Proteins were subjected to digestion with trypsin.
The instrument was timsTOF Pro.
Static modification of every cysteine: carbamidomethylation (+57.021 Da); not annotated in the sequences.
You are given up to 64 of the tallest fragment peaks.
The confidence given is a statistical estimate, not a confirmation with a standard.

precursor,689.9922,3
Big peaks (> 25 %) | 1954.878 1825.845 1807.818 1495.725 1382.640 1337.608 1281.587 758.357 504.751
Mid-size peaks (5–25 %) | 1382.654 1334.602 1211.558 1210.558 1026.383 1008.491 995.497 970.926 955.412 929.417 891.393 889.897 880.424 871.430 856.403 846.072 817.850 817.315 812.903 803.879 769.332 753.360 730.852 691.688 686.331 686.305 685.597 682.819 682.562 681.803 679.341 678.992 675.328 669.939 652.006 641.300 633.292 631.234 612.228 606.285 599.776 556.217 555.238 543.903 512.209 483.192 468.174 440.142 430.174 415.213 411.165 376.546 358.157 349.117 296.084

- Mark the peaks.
  758.357 y6; 871.430 y7 +I; 1008.491 y8 +H; 504.751 y8 2+; 1210.558 y10 +SD; 1281.587 y11 +A; 641.300 y11 2+; 1382.640 y12 +T; 1495.725 y13 +I; 1825.845 y16 +DSQ; 1954.878 y17 +E; 358.157 b3 +IED; 686.331 b6 +SQI; 682.819 y12-H2O 2+; 803.879 y14-NH3 2+; 1807.818 y16-H2O; 555.238 b5-H2O; 556.217 b5-NH3; 675.328 b13-H2O 2+; 889.897 b16-H2O 2+; 1211.558 y10 M+1

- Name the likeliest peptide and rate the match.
    IEDSQITASDHIGNWEPR: 0.99

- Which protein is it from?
  Coagulation factor VIII-like (f8, A0A8C9ZK44, Sander lucioperca), residues 1359 to 1376.

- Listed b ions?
  b3 and b6.